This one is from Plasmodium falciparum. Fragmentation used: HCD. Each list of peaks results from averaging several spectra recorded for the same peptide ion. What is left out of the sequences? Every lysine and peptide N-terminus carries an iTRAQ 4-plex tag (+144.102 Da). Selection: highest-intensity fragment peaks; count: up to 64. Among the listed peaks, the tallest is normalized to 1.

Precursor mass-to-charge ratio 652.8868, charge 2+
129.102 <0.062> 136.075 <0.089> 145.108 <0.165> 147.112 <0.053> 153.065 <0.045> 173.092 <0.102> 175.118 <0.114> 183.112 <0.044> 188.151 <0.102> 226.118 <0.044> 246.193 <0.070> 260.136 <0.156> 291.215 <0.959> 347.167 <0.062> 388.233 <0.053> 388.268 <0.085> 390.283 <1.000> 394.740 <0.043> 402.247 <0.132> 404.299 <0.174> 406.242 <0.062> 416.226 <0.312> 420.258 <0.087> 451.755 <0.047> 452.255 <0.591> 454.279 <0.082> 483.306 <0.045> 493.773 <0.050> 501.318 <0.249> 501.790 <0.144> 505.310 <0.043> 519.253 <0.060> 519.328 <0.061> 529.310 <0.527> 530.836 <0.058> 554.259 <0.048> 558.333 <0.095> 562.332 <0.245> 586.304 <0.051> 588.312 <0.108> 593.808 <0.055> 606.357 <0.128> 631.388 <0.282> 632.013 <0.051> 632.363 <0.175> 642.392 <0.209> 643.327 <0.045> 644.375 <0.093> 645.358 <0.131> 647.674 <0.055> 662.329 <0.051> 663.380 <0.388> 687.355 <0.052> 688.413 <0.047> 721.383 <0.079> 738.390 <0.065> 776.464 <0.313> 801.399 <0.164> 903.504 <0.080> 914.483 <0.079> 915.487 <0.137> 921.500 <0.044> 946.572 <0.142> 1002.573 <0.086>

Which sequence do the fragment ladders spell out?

Taking the precursor at m/z 652.8868 with its charge of 2+, we get a neutral mass of 1303.759 Da.

y ladder (C-terminus first), start = water + proton (19.018):
y1 291.215: +272.197 = K(+144.10)
y2 390.283: +99.068 = V
y3 505.310: +115.027 = D
y4 562.332: +57.022 = G
y5 663.380: +101.048 = T
y6 776.464: +113.084 = L/I
y8 946.572: +170.108 = a gap that may be A + V, or G + L/I (this step gives no order)
Gap between the last y ion and the whole peptide (MH+): 358.19 = a gap that may be D + V, after taking off the terminal +144.10 (this step gives no order)

b-ion ladder, read starting at the N-terminus, from a single proton (1.007):
b1 260.136: +259.129 = D with the terminal +144.10
b? 416.226: +156.090 = a gap that may be R, or G + V (this step gives no order)
b? 529.310: +113.084 = L/I
b? 642.392: +113.082 = L/I
b? 915.487: +273.095 = a gap that may be S + W (this step gives no order)
Gap from the last b ion to MH+ - H2O: 371.27 = a gap that may be K(+144.10) + V (this step gives no order)

Across the two ladders, b 260.136 to the complement of y 946.572: 99.07 = V
Across the two ladders, b 416.226 to the complement of y 946.572: 57.02 = G

So the match is DVGIITGDVK, and its mass works out to 1303.759 Da. The mass differences alone cannot distinguish L from I.

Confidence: very strong, 99%
Interpreted peaks: intact tag at 145.108, b1 at 260.136, y1 at 291.215, a3 at 388.233, y2 at 390.283, b3 at 416.226, a4 at 501.318, y3 at 505.310, b4 at 529.310, y4 at 562.332, b5 at 642.392, precursor-NH3^2 at 644.375, y5 at 663.380, y6 at 776.464, b8 at 915.487, y8 at 946.572